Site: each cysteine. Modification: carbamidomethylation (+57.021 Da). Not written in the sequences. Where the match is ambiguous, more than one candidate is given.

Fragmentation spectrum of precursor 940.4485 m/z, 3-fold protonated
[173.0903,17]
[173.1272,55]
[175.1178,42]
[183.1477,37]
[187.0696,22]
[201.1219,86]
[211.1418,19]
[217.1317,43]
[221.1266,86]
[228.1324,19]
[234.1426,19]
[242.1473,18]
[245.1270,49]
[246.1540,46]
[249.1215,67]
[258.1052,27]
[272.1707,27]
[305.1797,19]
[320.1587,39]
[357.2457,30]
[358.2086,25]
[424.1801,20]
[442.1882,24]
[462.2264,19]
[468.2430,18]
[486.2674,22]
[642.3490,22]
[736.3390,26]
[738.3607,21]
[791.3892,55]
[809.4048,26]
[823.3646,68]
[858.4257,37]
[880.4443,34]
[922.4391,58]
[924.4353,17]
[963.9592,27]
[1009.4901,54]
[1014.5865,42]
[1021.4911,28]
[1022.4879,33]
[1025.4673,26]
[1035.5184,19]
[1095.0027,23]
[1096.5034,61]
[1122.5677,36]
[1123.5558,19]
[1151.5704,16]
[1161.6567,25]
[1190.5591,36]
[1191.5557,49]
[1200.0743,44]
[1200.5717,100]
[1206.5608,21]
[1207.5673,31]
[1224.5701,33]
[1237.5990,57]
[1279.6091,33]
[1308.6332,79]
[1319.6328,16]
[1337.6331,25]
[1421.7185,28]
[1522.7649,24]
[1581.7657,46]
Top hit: TFATPIFDGATLDQINAYTDEAGIPR + a sodium ion in place of a proton (+21.982 Da) (site open)
Confidence in the match: highly likely
Assignments: 175.1178 is y1 | 221.1266 is a2 | 242.1473 is int. AGI | 249.1215 is b2 | 258.1052 is int. EAG | 272.1707 is y2 | 320.1587 is b3 | 358.2086 is int. PIF | 642.3490 is y6 | 858.4257 is y8 | 963.9592 is y18++ | 1021.4911 is b10 | 1022.4879 is b10 isotope | 1095.0027 is y20++ | 1191.5557 is y22-NH3++ | 1200.0743 is y22++ | 1200.5717 is y22++ isotope | 1206.5608 is y11 | 1207.5673 is y11 isotope | 1319.6328 is y12

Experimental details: The proteins were cleaved with trypsin. The spectra were recorded on Q Exactive.